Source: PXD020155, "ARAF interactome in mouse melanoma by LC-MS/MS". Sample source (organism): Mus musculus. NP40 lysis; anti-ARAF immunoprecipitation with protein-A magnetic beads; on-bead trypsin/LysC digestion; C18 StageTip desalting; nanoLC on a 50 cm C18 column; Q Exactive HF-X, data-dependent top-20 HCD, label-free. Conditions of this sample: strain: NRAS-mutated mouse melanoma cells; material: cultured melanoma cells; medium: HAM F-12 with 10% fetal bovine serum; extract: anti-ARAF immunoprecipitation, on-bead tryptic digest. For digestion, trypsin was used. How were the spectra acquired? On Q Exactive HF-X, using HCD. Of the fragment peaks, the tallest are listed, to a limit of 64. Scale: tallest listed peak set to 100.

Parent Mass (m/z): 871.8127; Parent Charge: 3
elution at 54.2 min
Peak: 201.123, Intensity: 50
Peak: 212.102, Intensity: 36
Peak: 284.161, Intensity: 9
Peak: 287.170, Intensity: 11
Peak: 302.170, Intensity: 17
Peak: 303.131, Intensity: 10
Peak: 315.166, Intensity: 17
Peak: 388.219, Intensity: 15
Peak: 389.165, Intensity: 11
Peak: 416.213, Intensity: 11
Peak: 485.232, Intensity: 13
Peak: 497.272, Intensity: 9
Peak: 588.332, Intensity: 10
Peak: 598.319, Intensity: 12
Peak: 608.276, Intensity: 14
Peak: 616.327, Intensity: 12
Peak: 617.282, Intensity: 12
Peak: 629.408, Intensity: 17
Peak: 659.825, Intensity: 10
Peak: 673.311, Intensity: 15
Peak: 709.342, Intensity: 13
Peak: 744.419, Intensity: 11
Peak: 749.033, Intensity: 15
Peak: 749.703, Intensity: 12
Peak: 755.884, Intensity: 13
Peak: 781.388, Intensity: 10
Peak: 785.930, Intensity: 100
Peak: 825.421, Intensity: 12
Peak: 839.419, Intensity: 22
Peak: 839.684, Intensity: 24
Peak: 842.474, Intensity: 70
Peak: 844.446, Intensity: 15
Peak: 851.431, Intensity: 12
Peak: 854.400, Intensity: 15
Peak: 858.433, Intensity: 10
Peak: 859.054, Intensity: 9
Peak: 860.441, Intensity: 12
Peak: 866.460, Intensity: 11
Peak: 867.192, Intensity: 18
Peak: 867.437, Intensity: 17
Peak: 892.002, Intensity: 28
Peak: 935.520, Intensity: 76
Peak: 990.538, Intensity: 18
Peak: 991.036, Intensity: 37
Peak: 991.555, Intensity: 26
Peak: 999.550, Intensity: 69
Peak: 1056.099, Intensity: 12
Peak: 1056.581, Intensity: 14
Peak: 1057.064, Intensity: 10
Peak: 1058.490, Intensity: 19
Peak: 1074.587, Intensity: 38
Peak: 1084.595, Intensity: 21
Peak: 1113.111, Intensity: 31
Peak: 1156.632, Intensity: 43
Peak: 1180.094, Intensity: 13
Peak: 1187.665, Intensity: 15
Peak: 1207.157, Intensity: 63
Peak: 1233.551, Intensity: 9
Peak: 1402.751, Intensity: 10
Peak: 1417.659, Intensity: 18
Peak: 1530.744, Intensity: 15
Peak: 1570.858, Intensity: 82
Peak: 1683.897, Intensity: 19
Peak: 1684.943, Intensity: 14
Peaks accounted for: 629.408 (y5); 1074.587 (y10); 1187.665 (y11 +L); 1402.751 (y13 +SQ); 1570.858 (y15 +PA); 785.930 (y15^2); 842.474 (y16^2 +L); 892.002 (y17^2 +V); 935.520 (y18^2 +S); 999.550 (y19^2 +Q); 1056.099 (y20^2 +I); 1084.595 (y21^2 +G); 1113.111 (y22^2 +G); 1156.632 (y23^2 +S); 1207.157 (y24^2 +T); 201.123 (b2 +TV); 302.170 (b3 +T); 616.327 (b7); 1683.897 (b18); 1056.581 (y10-H2O); 990.538 (y19-H2O^2); 991.036 (y19-NH3^2); 284.161 (b3-H2O); 485.232 (b6-H2O); 598.319 (b7-H2O); 588.332 (a7); 303.131 (internal TSGG); 315.166 (internal QSV); 389.165 (internal SSVD); 497.272 (internal PASQL)
Best match: TVTSGGIQSVLPASQLGSSVDTKRPK - 0.99
Modified residues: none | Precursor error: +1.1 ppm | Matched intensity: 65% | Protein: Rab11 family-interacting protein 5 (Rab11fip5, Q8R361) | Position in protein: 553-578 | Order taken from the database: T1-V2, P12-A13, S14-Q15, G17-S18, S19-D21, T22-K26